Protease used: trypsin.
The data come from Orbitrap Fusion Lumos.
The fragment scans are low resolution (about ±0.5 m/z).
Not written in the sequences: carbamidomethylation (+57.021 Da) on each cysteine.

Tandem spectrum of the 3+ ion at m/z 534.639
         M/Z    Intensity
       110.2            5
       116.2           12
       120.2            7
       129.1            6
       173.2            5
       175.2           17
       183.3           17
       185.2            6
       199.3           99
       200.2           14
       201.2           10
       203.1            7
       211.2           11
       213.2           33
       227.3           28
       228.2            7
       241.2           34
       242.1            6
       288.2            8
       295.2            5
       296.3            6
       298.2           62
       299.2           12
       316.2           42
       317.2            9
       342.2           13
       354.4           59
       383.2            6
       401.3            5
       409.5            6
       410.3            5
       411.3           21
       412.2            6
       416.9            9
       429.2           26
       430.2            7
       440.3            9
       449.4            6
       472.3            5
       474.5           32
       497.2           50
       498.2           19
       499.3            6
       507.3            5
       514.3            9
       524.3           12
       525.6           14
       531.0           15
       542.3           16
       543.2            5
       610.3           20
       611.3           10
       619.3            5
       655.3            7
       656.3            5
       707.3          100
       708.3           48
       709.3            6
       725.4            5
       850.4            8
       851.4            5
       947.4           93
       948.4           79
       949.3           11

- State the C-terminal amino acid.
  Arginine, symbol R.

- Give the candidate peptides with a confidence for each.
  LIDSIIPE[Methyl]PLGGAHR (0.90)

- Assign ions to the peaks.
  imm(H): 110.2
y1: 175.2
a2: 199.3
b2: 227.3
y2-NH3: 295.2
b3: 342.2
y7^2: 354.4
y3: 383.2
b4-H2O: 411.3
b4-H2O isotope: 412.2
y8-H2O^2: 416.9
b4: 429.2
b4 isotope: 430.2
y4: 440.3
y9^2: 474.5
y5: 497.2
y5 isotope: 498.2
a5: 514.3
b5-H2O: 524.3
y10^2: 531.0
b5: 542.3
b5 isotope: 543.2
y6: 610.3
y6 isotope: 611.3
b6: 655.3
y7: 707.3
y7 isotope: 708.3
y8: 850.4
y8 isotope: 851.4
y9: 947.4